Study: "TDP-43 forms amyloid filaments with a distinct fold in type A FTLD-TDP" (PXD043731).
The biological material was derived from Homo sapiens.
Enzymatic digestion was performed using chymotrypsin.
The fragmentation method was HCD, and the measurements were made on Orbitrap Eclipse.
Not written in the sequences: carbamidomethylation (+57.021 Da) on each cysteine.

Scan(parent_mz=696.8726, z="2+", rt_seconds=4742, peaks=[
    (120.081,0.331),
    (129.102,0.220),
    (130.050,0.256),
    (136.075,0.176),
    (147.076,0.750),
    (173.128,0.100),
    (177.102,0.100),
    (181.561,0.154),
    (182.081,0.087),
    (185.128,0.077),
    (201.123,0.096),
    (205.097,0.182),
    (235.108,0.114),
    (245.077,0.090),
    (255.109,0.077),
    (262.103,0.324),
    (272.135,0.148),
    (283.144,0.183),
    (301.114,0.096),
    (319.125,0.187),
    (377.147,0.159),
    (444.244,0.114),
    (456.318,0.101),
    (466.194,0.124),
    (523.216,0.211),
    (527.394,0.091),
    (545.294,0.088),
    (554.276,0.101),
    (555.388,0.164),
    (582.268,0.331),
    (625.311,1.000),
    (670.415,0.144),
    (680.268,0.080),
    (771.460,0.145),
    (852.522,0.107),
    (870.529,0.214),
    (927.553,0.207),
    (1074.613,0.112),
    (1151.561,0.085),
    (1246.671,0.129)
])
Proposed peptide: KLTIVDTVGFGDQ 0.99
PTMs: none
Theoretical neutral mass: 1391.7296 Da
Mass error: +0.7 ppm
Backbone bonds with an ion: 10 of 12
From protein: Septin-11 (SEPTIN11, Q9NVA2)
Position in protein: 95-107
Organism: Homo sapiens
Neutral mass: 1391.731 Da
Order not fixed by the main ion series: K1-L2, T3-I4
Peaks accounted for: 120.081 -> Imm-F, 130.050 -> y1-NH3, 147.076 -> y1, 173.128 -> int. TV-CO, 177.102 -> int. GF-CO, 201.123 -> int. TV, 205.097 -> int. GF, 245.077 -> y2-NH3, 262.103 -> y2, 301.114 -> y3-H2O, 319.125 -> y3, 377.147 -> int. GFGD, 456.318 -> b4, 466.194 -> y4, 523.216 -> y5, 527.394 -> a5, 555.388 -> b5, 670.415 -> b6, 771.460 -> b7, 852.522 -> b8-H2O, 870.529 -> b8, 927.553 -> b9, 1074.613 -> b10, 1151.561 -> y11, 1246.671 -> b12